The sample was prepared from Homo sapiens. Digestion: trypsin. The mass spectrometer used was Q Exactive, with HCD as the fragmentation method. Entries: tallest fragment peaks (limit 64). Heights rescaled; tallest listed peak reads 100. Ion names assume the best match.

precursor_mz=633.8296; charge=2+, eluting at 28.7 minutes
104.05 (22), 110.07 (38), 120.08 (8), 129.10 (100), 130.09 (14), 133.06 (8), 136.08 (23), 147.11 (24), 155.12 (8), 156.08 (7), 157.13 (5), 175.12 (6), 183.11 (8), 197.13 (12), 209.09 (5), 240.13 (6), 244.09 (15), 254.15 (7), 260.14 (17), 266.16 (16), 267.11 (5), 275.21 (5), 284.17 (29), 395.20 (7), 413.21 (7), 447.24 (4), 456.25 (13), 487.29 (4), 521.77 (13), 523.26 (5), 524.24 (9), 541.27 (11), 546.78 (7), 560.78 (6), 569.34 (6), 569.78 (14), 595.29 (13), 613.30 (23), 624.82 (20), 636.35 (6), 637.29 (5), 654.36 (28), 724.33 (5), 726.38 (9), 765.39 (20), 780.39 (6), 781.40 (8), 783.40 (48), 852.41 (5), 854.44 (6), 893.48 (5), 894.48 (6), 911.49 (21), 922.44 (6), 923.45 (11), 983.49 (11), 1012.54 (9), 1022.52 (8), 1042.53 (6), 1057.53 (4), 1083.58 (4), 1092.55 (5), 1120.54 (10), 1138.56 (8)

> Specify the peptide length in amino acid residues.
Residue count: 10.

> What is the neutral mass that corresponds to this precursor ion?
First m/z − 1.00728, then × 2: 1265.645 Da.

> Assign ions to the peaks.
ion	m/z
y1-H2O	129.10
y6	783.40
Imm-H	110.07
y2	284.17
y5	654.36
y1	147.11
b5	613.30
Imm-M	104.05
y7	911.49
prec-H2O 2+	624.82
y6-H2O	765.39
int. MK	260.14
y2-H2O	266.16
y1-NH3	130.09
y8 2+	521.77
b5-H2O	595.29
y7 2+	456.25
a2	197.13
y4	541.27
b8	983.49
b9	1120.54
y4-NH3	524.24
b6	726.38
y3-H2O	395.20
y3	413.21
y8	1042.53
b9 2+	560.78
b7	854.44
y5-H2O	636.35
y7-H2O	893.48
y4-H2O	523.26
int. EH	267.11
a9	1092.55
y7-H2O 2+	447.24

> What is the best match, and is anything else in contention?
[Gln->pyro-Glu]-QIMKEIQEHK [0.99]

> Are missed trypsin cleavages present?
It contains 1, located after K4.

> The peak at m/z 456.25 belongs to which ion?
mz=456.25; ion=y7 2+; description=the last 7 residues (KEIQEHK), charge 2+